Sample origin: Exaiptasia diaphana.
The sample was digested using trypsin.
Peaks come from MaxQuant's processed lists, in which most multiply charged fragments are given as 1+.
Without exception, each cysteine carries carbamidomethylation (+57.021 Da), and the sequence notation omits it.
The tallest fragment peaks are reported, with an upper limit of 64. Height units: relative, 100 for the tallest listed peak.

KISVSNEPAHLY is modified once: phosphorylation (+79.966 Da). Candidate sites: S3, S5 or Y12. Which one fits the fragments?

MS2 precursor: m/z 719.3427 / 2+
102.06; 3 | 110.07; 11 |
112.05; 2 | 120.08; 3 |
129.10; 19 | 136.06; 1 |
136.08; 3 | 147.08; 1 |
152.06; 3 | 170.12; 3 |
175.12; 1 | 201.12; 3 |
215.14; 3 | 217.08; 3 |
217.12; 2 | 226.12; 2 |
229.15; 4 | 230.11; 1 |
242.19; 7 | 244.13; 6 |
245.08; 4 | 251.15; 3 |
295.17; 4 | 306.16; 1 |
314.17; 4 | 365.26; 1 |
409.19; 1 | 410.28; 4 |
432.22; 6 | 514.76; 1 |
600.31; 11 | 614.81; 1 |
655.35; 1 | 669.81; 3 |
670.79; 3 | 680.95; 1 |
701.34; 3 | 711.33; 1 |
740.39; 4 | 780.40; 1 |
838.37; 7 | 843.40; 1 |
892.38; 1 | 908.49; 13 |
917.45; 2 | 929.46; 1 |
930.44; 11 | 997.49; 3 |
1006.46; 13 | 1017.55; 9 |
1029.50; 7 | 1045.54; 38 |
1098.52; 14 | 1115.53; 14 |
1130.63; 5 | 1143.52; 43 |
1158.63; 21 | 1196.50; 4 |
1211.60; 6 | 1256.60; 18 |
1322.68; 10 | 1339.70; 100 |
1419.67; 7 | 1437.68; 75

Site = S3; peptide = KIS[Phospho]VSNEPAHLY. The ion evidence from b3 at 409.19, y8 at 930.44 and y9 at 1029.50 matches a modified S3 and not a modification on S5. Evidence: b9 at 1006.46, b10 at 1143.52 and b11 at 1256.60. Fits S3. Does not fit Y12.

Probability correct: 99%
Assigned peaks: 295.17 y2; 432.22 y3; 600.31 y5; 843.40 y7; 930.44 y8; 1029.50 y9; 1196.50 y10; 242.19 b2; 409.19 b3; 838.37 b7; 1006.46 b9; 1143.52 b10; 1256.60 b11; 1098.52 y10-H3PO4; 1211.60 y11-H3PO4; 410.28 b4-H3PO4; 740.39 b7-H3PO4; 908.49 b9-H3PO4; 1045.54 b10-H3PO4; 1158.63 b11-H3PO4; 1115.53 a10; 1437.68 precursor; 251.15 int(HL); 306.16 int(PAH); 102.06 immonium E; 110.07 immonium H; 136.08 immonium Y